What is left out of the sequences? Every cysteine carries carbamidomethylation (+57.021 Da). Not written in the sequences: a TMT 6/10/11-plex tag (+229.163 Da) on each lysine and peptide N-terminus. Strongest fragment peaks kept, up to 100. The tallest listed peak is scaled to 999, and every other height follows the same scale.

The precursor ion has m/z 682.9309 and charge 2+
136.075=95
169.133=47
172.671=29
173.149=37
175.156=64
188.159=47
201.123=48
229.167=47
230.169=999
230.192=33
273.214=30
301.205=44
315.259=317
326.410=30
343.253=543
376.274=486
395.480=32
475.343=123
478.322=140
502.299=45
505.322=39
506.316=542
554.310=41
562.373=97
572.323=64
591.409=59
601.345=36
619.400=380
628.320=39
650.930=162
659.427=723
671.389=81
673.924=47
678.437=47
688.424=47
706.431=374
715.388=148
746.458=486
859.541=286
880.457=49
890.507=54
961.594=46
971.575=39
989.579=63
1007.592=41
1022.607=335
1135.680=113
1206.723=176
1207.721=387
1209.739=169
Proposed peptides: {"LYLSPSVK": "confident, 99%"}
PTMs: only the fixed ones
Calculated monoisotopic mass: 1363.8481 Da
Error: -0.6 ppm
Intensity explained: 76%
Cleavages seen: 7 of 7
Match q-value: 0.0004
Neutral mass: 1363.847 Da
Ions assigned: 376.274 is y1+; 475.343 is y2+; 562.373 is y3+; 659.427 is y4+; 746.458 is y5+; 859.541 is y6+; 1022.607 is y7+; 343.253 is b1+; 506.316 is b2+; 619.400 is b3+; 706.431 is b4+; 890.507 is b6+; 989.579 is b7+; 688.424 is b4-H2O+; 971.575 is b7-H2O+; 315.259 is a1+; 478.322 is a2+; 591.409 is a3+; 678.437 is a4+; 961.594 is a7+; 673.924 is parent-H2O++; 201.123 is internal LS; 136.075 is Imm-Y; 230.169 is whole tag

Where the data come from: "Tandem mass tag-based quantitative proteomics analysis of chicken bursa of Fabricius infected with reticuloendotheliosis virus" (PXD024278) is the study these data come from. The sample is from Gallus gallus. Sample conditions: strain: specific-pathogen-free chicken; material: bursa of Fabricius; fraction: 5. Peptides were generated by digestion with trypsin. Fragmentation was carried out by HCD, with Q Exactive Plus as the instrument.